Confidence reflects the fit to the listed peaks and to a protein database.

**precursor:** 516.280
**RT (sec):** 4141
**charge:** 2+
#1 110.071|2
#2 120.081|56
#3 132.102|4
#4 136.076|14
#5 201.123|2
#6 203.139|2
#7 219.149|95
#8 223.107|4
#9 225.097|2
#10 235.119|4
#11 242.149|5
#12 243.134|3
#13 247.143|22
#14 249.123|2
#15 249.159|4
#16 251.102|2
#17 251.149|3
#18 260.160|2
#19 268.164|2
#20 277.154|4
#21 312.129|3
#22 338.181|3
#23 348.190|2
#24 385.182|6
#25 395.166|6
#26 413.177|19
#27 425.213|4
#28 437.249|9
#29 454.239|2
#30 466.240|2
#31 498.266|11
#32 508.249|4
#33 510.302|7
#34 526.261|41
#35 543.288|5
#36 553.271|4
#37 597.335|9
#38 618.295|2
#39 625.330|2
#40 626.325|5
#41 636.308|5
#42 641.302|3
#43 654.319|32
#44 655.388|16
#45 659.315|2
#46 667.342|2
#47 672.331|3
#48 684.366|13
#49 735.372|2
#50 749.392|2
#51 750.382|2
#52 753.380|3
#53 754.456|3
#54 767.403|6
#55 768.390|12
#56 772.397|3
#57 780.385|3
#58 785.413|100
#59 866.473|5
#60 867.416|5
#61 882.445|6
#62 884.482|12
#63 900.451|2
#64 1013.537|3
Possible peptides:
#1 FVTSSHLQL, probability 99%
Chemical formula: C47H74N12O14 | Theoretical neutral mass: 1030.5447 Da | Intensity explained: 66% | Bonds covered: 8 of 8 | Protein: Nucleolar pre-ribosomal-associated protein 1 (URB1, O60287) | Species: Homo sapiens | Neutral mass: 1030.545 Da | Order not shown by the fragments: none
Annotated peaks:
- 110.071: Imm-H
- 120.081: Imm-F
- 132.102: y1
- 201.123: int VT
- 219.149: a2
- 225.097: int SH
- 242.149: y2-H2O
- 243.134: y2-NH3
- 247.143: b2
- 251.149: int HL
- 260.160: y2
- 312.129: int SSH
- 338.181: int SHL
- 348.190: b3
- 413.177: int TSSH
- 425.213: int SSHL
- 466.240: int SHLQ
- 510.302: y4
- 597.335: y5
- 641.302: b6-H2O
- 659.315: b6
- 667.342: y6-NH3
- 684.366: y6
- 767.403: y7-H2O
- 768.390: y7-NH3
- 772.397: b7
- 785.413: y7
- 866.473: y8-H2O
- 882.445: b8-H2O
- 884.482: y8
- 900.451: b8

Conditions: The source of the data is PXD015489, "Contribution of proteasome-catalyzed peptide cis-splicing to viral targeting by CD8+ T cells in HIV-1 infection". This sample is of Homo sapiens origin. The peptides under study were measured in the absence of a protease digestion step. Measured on Orbitrap Fusion Lumos.